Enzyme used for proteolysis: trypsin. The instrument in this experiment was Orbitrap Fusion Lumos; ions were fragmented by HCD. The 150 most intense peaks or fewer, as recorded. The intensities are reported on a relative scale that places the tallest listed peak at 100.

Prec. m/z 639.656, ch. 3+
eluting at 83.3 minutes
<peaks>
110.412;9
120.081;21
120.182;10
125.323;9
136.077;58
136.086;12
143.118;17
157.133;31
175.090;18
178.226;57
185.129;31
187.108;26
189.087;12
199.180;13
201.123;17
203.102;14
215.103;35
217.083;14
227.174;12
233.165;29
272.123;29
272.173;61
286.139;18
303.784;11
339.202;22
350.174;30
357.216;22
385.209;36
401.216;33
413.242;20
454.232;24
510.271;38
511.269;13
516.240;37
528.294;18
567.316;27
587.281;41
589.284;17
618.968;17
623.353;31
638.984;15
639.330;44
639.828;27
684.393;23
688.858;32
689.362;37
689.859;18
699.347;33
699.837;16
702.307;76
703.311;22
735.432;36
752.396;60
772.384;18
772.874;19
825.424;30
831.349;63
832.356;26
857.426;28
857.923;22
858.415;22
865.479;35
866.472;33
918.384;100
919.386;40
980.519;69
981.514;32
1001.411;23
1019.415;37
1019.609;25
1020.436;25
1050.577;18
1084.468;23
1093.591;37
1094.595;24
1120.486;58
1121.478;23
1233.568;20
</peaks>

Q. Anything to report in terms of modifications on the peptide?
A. Negative.

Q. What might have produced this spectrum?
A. VDGLVSLLTTSEDADEPR - almost certain

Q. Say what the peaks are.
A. 187.108 (a2) | 215.103 (b2) | 272.123 (b3) | 272.173 (y2) | 286.139 (int(DGL)) | 357.216 (a4) | 385.209 (b4) | 401.216 (y3) | 516.240 (y4) | 587.281 (y5) | 684.393 (b7) | 702.307 (y6) | 703.311 (y6 13C) | 831.349 (y7) | 832.356 (y7 13C) | 918.384 (y8) | 919.386 (y8 13C) | 1001.411 (y9-H2O) | 1120.486 (y10) | 1233.568 (y11)

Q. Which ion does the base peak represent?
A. The ion y8 accounts for m/z 918.384: the last 8 residues (SEDADEPR), charge 1+.

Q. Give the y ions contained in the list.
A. y2, y3, y4, y5, y6, y7, y8, y10 and y11.

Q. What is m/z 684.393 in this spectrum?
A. m/z 684.393 is b7: the first 7 residues (VDGLVSL), charge 1+.